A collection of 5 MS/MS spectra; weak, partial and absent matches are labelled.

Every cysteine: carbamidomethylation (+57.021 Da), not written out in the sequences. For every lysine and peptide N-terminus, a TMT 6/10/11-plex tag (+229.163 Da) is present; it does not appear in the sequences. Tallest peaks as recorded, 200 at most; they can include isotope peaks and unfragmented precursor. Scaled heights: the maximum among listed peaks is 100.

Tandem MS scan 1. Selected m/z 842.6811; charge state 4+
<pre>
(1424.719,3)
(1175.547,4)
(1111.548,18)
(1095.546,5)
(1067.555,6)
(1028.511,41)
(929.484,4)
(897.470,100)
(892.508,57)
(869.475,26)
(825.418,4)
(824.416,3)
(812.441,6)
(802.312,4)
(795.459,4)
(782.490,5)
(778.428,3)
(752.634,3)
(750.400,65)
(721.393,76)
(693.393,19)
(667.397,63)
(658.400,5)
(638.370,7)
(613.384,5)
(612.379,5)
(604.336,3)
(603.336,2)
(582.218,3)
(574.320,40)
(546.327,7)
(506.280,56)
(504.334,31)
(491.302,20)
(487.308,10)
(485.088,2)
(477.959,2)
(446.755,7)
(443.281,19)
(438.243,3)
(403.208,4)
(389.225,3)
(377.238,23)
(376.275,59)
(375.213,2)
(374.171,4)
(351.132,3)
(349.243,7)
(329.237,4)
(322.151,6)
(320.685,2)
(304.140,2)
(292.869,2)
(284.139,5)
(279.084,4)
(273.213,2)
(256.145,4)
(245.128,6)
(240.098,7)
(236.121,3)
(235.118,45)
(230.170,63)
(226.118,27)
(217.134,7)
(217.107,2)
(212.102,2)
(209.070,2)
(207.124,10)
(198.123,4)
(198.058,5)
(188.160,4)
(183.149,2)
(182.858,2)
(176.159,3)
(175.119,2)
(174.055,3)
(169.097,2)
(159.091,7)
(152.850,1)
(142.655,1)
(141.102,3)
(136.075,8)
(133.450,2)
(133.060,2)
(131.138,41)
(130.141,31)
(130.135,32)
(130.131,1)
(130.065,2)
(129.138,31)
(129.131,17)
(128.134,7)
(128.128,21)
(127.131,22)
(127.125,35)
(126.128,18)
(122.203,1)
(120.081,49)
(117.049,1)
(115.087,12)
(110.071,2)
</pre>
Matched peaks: 376.275 y1, 504.334 y2, 667.397 y3, 795.459 y4, 892.508 y5, 446.755 y5^2, 824.416 y20^3, 377.238 b1, 506.280 b2, 603.336 b3, 750.400 b4, 897.470 b5, 1028.511 b6, 1175.547 b7, 487.308 y2-17, 778.428 y4-17, 438.243 y5-17^2, 1111.548 b7-64, 349.243 a1, 869.475 a5, 141.102 int. PA-28, 169.097 int. PA, 198.123 int. PQ-28, 207.124 int. PH-28, 217.134 int. PF-28, 226.118 int. PQ, 235.118 int. PH, 245.128 int. PF, 256.145 int. PW-28, 279.084 int. MM(+15.99), 284.139 int. PW, 304.140 int. PHS-18, 322.151 int. PHS, 374.171 int. EPF, 403.208 int. PAPH, 110.071 immonium H, 120.081 immonium F, 136.075 immonium Y, 159.091 immonium W, 230.170 tag ion, 126.128 reporter, 127.125 reporter, 127.131 reporter, 128.128 reporter, 128.134 reporter, 129.131 reporter, 129.138 reporter, 130.131 reporter, 130.135 reporter, 130.141 reporter, 131.138 reporter, 236.121 int. PH iso1
Top hit: FEPFFMM(+15.99)IATPAPHSPWTAAPQYQK
Match confidence: 98%
Precursor error: -0.7 ppm; Backbone bonds with an ion: 12 of 24; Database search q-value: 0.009; Protein: N-acetylglucosamine-6-sulfatase (GNS, P15586); Residues whose order the peaks leave open: I8-A20

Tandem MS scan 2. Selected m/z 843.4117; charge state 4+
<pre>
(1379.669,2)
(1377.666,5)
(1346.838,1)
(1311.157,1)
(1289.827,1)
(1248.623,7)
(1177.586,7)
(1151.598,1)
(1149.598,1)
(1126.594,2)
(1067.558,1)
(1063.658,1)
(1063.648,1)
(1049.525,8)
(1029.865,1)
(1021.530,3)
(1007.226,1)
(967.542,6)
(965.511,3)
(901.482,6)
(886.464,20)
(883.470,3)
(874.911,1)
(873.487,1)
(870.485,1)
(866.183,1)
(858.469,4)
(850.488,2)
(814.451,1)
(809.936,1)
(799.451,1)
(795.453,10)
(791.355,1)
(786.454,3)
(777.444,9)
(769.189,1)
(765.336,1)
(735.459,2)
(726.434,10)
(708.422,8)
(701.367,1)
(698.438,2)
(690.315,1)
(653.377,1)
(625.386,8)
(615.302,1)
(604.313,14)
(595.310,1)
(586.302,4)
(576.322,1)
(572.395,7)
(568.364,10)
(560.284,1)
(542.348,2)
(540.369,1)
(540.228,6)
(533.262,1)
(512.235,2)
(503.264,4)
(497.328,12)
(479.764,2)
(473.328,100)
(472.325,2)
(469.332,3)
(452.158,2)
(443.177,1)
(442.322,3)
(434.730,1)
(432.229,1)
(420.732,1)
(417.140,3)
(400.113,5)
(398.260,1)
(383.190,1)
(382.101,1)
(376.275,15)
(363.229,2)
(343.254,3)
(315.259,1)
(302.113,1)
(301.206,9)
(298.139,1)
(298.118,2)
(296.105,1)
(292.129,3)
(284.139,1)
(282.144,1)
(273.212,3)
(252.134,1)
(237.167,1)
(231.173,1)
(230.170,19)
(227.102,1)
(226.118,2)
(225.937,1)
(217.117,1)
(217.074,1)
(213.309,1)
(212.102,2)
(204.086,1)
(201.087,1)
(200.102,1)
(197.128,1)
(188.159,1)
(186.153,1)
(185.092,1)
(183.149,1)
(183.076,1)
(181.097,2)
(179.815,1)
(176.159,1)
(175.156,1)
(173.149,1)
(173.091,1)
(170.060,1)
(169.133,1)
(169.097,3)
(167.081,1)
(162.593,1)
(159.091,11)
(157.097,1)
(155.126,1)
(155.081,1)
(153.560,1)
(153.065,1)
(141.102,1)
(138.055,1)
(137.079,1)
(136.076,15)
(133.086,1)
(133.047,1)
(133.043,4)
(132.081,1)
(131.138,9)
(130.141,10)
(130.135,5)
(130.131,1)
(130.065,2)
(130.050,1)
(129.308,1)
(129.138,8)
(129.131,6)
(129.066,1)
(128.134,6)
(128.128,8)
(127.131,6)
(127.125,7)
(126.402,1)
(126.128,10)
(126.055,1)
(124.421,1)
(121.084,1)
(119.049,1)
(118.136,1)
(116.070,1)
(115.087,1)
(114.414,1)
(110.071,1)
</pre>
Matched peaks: 376.275 y1, 473.328 y2, 237.167 y2^2, 533.262 y7^2, 432.229 b2, 503.264 b3, 604.313 b4, 701.367 b5, 814.451 b6, 901.482 b7, 1126.594 b9, 542.348 y3-98, 799.451 y5-98, 870.485 y6-98, 967.542 y7-98, 586.302 b4-18, 883.470 b7-18, 576.322 a4, 786.454 a6, 873.487 a7, 141.102 int. PA-28, 155.081 int. AT-18, 157.097 int. SP-28, 167.081 int. SP-18, 169.097 int. PA, 173.091 int. AT, 183.076 int. AE-18, 185.092 int. SP, 201.087 int. AE, 226.118 int. PQ, 227.102 int. EP, 282.144 int. PPS, 284.139 int. PW, 298.139 int. EPA, 443.177 int. PSEE, 540.228 int. PPSEE, 159.091 immonium W, 230.170 tag ion, 126.128 reporter, 127.125 reporter, 127.131 reporter, 128.128 reporter, 128.134 reporter, 129.131 reporter, 129.138 reporter, 130.131 reporter, 130.135 reporter, 130.141 reporter, 131.138 reporter, 231.173 tag ion iso1
Top hit: DSATPLSPQPPSEEPATSPWPAEQS(+79.97)PK as its M+1 isotope
Match confidence: 90%
Backbone bonds with an ion: 10 of 26; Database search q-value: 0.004; Protein: Signal peptide peptidase-like 2B (SPPL2B, Q8TCT7); Residues whose order the peaks leave open: D1-S2, P8-Q9, P10-W20, P21-S25

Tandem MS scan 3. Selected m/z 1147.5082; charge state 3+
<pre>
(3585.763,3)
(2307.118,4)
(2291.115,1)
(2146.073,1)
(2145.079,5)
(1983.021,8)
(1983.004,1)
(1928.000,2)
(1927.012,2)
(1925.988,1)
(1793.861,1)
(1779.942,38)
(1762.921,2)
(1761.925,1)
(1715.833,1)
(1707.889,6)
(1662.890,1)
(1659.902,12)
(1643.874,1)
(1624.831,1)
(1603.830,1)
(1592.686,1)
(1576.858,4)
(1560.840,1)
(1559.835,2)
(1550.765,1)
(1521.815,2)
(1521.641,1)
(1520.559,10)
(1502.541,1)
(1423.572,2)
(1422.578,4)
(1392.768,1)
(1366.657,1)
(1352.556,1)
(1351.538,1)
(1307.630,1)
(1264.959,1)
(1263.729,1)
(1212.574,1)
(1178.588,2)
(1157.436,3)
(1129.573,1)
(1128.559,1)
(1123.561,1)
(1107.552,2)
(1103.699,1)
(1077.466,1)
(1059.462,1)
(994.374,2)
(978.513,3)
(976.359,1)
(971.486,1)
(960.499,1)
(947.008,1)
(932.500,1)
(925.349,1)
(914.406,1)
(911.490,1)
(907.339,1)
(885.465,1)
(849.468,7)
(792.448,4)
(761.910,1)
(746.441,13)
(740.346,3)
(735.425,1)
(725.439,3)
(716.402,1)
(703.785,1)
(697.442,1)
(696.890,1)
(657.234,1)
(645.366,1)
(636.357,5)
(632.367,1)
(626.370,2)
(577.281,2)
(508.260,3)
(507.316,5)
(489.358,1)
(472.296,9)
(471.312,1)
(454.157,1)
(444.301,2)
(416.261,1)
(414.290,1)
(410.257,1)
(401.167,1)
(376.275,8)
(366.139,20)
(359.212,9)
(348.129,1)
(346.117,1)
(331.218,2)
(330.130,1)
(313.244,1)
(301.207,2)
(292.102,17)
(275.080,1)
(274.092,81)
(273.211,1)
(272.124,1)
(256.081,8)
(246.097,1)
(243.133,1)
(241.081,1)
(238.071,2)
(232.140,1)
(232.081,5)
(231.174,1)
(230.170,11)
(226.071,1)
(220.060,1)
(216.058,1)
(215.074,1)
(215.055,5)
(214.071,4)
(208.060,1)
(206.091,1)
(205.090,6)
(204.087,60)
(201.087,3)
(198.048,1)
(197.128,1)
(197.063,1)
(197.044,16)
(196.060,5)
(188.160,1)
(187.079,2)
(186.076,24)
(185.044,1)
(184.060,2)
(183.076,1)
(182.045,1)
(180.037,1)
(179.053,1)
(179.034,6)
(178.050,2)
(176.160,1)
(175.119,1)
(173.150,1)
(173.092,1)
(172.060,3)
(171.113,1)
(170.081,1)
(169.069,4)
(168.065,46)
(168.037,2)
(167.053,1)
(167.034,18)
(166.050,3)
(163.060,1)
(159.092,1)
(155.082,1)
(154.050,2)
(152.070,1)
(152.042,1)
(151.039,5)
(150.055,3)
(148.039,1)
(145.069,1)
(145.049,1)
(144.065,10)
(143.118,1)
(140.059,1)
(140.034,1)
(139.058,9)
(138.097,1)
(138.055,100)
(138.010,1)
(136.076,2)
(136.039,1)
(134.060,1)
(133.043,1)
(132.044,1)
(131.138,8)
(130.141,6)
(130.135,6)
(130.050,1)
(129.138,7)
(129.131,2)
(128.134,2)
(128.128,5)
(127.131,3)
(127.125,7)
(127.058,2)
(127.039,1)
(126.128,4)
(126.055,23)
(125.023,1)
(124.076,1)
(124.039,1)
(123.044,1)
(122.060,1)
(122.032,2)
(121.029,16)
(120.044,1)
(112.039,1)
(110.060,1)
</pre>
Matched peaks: 376.275 y1, 507.316 y2, 636.357 y3, 735.425 y4, 792.448 y5, 849.468 y6, 978.513 y7, 1107.552 y8, 1178.588 y9, 1307.630 y10, 508.260 b2, 925.349 b5, 1520.559 b10, 359.212 y4-18^2, 960.499 y7-18, 577.281 b3-98, 740.346 b4-98, 907.339 b5-18, 914.406 b6-98, 994.374 b6-18, 1077.466 b7-98, 1157.436 b7-18, 1351.538 b9-98, 1422.578 b10-98, 1502.541 b10-18, 1521.641 b11-98, 1592.686 b12-98, 133.043 immonium C(cam), 136.076 immonium Y, 230.170 tag ion, 126.128 reporter, 127.125 reporter, 127.131 reporter, 128.128 reporter, 128.134 reporter, 129.131 reporter, 129.138 reporter, 130.135 reporter, 130.141 reporter, 131.138 reporter, 231.174 tag ion iso1, 1423.572 b10-98 iso1
Top hit: YDS(+79.97)YSSYCNAVAEAEIEAEEGGVEMK as its M+1 isotope
Match confidence: 80%
Alternative assignments: YDSYS(+79.97)SYCNAVAEAEIEAEEGGVEMK as its M+1 isotope [10%]
Protein: Sodium-dependent phosphate transporter 2 (SLC20A2, Q08357)

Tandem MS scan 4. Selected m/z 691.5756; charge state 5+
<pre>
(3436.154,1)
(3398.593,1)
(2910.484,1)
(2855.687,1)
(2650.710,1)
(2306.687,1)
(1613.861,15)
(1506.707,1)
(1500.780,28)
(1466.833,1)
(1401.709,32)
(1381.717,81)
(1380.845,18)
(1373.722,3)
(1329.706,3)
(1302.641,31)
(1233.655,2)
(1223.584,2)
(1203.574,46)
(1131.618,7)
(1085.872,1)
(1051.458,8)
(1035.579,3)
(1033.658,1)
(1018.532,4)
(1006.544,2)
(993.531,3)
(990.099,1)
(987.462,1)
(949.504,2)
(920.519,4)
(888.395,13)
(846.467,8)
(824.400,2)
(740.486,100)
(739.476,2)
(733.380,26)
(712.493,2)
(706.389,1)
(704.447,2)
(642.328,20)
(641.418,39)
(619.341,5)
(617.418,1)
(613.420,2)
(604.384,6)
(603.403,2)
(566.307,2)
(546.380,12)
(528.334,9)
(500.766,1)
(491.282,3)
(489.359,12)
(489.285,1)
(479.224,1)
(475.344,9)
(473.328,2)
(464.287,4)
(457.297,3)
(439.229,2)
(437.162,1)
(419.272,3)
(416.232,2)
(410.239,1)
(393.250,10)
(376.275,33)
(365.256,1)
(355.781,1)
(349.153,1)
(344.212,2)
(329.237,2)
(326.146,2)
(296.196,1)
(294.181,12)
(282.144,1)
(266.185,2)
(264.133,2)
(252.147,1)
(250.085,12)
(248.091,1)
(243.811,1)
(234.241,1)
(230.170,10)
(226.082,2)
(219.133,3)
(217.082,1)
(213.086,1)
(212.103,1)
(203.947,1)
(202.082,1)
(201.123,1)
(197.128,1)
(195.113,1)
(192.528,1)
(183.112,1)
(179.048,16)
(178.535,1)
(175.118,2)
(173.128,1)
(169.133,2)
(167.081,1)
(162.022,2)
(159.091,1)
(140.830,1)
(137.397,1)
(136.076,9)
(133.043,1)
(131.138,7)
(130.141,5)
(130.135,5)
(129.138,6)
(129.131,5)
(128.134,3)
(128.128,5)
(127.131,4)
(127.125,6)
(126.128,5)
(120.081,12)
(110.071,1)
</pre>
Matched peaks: 376.275 y1, 489.359 y2, 604.384 y3, 949.504 y6, 1329.706 y10, 344.212 b1, 491.282 b2, 619.341 b3, 733.380 b4, 846.467 b5, 993.531 b6, 294.181 y3-17^2, 110.071 immonium H, 120.081 immonium F, 230.170 tag ion, 126.128 reporter, 127.125 reporter, 127.131 reporter, 128.128 reporter, 128.134 reporter, 129.131 reporter, 129.138 reporter, 130.135 reporter, 130.141 reporter, 131.138 reporter
Top hit: NFQNIFPPSATLHLSNIPPSVSEEDLK as its M+1 isotope
Match confidence: 90%
Backbone bonds with an ion: 11 of 26; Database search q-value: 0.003; Protein: Polypyrimidine tract-binding protein 1 (PTBP1, P26599); Residues whose order the peaks leave open: P7-I17, P18-V21, S22-E24

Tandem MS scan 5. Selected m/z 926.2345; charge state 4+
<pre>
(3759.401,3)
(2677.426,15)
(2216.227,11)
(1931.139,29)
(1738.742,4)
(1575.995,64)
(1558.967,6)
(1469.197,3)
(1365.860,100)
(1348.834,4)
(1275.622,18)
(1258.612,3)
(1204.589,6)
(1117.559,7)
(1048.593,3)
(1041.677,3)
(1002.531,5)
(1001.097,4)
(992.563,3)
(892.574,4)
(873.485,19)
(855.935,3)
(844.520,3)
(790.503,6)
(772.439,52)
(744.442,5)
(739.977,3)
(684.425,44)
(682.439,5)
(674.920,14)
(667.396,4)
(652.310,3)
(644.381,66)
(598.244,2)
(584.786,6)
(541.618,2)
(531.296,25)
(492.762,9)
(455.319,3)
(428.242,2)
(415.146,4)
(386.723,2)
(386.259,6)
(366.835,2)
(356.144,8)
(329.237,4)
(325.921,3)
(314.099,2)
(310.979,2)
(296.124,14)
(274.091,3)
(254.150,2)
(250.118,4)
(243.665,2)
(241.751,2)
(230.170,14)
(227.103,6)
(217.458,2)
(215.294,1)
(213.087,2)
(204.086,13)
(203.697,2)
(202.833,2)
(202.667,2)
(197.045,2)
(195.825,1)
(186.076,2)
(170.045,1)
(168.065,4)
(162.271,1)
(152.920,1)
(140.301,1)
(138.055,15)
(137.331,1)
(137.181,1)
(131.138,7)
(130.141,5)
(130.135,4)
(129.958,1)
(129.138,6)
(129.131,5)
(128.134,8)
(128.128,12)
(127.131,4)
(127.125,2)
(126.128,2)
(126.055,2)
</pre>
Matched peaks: 684.425 y4, 1041.677 y5, 1365.860 y8, 739.977 y9^2, 1575.995 y10, 1931.139 y13, 531.296 b3, 644.381 b4, 772.439 b5, 873.485 b6, 1002.531 b7, 1117.559 b8, 1204.589 b9, 1275.622 b10, 213.087 y2-17, 667.396 y4-17, 1348.834 y8-17, 674.920 y8-17^2, 1558.967 y10-17, 844.520 y11-17^2, 2216.227 y16-98, 1258.612 b10-17, 744.442 a5, 227.103 int. PE, 356.144 int. PEE, 455.319 int. KP, 230.170 tag ion, 126.128 reporter, 127.125 reporter, 127.131 reporter, 128.128 reporter, 128.134 reporter, 129.131 reporter, 129.138 reporter, 130.135 reporter, 130.141 reporter, 131.138 reporter
Top hit: ETAIQTEDSAISES(+79.97)PEEPLPNLKPKPN
Match confidence: 75%
Alternative assignments: ETAIQTEDSAIS(+79.97)ESPEEPLPNLKPKPN [20%]
Protein: Cordon-bleu protein-like 1 (COBLL1, Q53SF7)

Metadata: Species of origin: Homo sapiens. Proteolysis was carried out with trypsin. The measurements were made on Q Exactive. Where isotope peaks gave a fragment's charge, it was converted to its singly charged m/z.